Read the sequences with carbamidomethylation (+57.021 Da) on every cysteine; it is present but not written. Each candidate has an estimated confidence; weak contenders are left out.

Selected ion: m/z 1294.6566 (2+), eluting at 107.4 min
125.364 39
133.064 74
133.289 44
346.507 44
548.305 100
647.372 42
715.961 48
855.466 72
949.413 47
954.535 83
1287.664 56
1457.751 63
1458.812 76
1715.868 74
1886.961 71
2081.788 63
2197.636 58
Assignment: VLNDNFGIEEGLMTTVHAVTATQK
Assignment confidence: 0.90
Theoretical neutral mass: 2587.2952 Da
Precursor neutral mass: 2587.299 Da
Order not shown by the fragments: V1-I8, G11-L12, M13-T15, H17-A18, T20-K24
Fragment matches: y5 (548.305), y6 (647.372), y8 (855.466), y9 (954.535), y12 (1287.664), y14 (1457.751), y16 (1715.868)

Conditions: Proteolytic enzyme: trypsin. The peptides were measured on Q Exactive HF.